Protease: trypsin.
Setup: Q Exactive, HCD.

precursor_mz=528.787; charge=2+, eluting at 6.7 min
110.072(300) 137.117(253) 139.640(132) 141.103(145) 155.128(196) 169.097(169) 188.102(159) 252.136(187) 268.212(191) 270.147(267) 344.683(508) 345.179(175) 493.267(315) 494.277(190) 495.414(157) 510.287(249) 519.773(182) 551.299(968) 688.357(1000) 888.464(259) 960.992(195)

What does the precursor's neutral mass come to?
1055.559 Da, calculated as (m/z − 1.00728) × 2.

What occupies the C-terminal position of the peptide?
Residue: arginine (R).

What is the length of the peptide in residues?
Length: 12 residues.

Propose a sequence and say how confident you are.
APTVHGGAGGAR(+6) (prob. 99%)

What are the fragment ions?
| m/z | ion |
|---|---|
| 110.072 | imm(H) |
| 141.103 | a2 |
| 169.097 | b2 |
| 252.136 | b3-H2O |
| 270.147 | b3 |
| 344.683 | y8++ |
| 493.267 | y11++ |
| 494.277 | y6 |
| 551.299 | y7 |
| 688.357 | y8 |

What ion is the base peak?
m/z 688.357 is assigned as y8, that is, the last 8 residues (HGGAGGAR), charge 1+.

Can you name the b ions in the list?
b2 and b3.

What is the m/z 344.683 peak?
Identity of m/z 344.683: y8++ - the last 8 residues (HGGAGGAR), charge 2+.

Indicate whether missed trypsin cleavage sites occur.
There are none.